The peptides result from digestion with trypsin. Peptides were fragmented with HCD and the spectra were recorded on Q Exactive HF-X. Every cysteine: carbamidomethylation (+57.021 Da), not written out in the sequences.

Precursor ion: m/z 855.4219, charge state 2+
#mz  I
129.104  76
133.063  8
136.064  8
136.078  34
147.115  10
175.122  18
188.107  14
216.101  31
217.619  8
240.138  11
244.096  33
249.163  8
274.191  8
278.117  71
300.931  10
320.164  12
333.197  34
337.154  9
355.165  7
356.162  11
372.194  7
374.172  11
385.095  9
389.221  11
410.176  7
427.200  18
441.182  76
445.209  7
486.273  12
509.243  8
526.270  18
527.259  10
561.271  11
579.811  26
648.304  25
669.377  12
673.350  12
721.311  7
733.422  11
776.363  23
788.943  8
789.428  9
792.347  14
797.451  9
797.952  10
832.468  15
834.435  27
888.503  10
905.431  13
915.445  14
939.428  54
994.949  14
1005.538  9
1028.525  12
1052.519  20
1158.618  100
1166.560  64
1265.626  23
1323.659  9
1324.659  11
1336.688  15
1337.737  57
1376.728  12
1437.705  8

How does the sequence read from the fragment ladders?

For precursor m/z 855.4219 and charge 2+: neutral mass 1708.829 Da.

y fragments, read from the C-terminus, starting with one water and one proton (19.018):
y1 175.122: +156.104 = R
y3 389.221: +214.099 = a gap that could be D + V
y5 561.271: +172.050 = a gap that could be D + G
y6 648.304: +87.033 = S
y7 776.363: +128.059 = Q
y8 939.428: +163.065 = Y
y9 1052.519: +113.091 = L/I
y10 1166.560: +114.041 = N
y11 1265.626: +99.066 = V
y13 1437.705: +172.079 = a gap that could be A + T
Last y ion to whole peptide (MH+): 272.13 = a gap of unknown composition

b-ion ladder, read starting at the N-terminus, from a single proton (1.007):
b2 216.101: +215.094 = a gap that could be N + T, or Q + S
b4 374.172: +158.071 = a gap that could be A + S, or G + T
b5 445.209: +71.037 = A

From b 216.101, y 1437.705 and the neutral mass: 57.04 = G
From b 374.172, y 1437.705 and the neutral mass: 101.03 = T

Partial sequence: (215.094 Da)GTAVNLYQS(172.050 Da)(214.099 Da)R. L = Leu or Ile.

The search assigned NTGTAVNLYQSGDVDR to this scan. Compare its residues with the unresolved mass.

NT accounts for the 215.094 gap (calc. 215.091).
GD accounts for the 172.050 gap (calc. 172.048).
VD accounts for the 214.099 gap (calc. 214.095).
Total: 1708.802 Da calculated, 1708.829 Da from the precursor.

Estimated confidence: firm, 99%
Peaks accounted for: 136.08 = immonium Y; 175.12 = y1; 188.11 = a2; 216.10 = b2; 356.16 = b4-H2O; 372.19 = y3-NH3; 374.17 = b4; 389.22 = y3; 427.20 = b5-H2O; 445.21 = b5; 526.27 = b6-H2O; 527.26 = b6-NH3; 561.27 = y5; 648.30 = y6; 776.36 = y7; 939.43 = y8; 1052.52 = y9; 1166.56 = y10; 1265.63 = y11; 1437.71 = y13